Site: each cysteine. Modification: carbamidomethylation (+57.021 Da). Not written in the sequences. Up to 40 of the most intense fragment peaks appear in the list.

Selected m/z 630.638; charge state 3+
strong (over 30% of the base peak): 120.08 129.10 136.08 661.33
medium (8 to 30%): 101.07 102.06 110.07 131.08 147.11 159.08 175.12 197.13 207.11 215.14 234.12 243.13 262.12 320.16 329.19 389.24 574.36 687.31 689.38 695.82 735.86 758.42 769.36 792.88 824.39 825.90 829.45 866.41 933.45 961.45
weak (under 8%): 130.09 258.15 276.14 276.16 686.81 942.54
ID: ASFNFFDKDEN(+0.98)GKLEK
How sure: 0.99
Modifications: deamidation on N11; Molecular formula: C85H124N20O29; Calculated mass: 1888.8843 Da; Protein match: Alpha-actinin-1-like (LOC116297027, A0A6P8HXB0); Location: 741-756
Explained peaks: 102.06 imm(E), 120.08 imm(F), 129.10 y1-H2O+, 130.09 y1-NH3+, 131.08 a2+, 147.11 y1+, 159.08 b2+, 258.15 y2-H2O+, 276.16 y2+, 389.24 y3+, 574.36 y5+, 689.38 y6+, 735.86 y12++, 792.88 y13++, 866.41 y14++, 933.45 y8+

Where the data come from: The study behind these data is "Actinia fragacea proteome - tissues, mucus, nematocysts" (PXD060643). Taxon: Actinia fragacea. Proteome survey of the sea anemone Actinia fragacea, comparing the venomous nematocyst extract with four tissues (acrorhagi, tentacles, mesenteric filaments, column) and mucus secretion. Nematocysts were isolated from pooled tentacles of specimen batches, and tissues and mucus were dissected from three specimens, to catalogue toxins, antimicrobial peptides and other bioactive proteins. Conditions of this sample: extract: SDT buffer protein extract, trypsin digest. Digested with trypsin. Instrument: Q Exactive HF, HCD.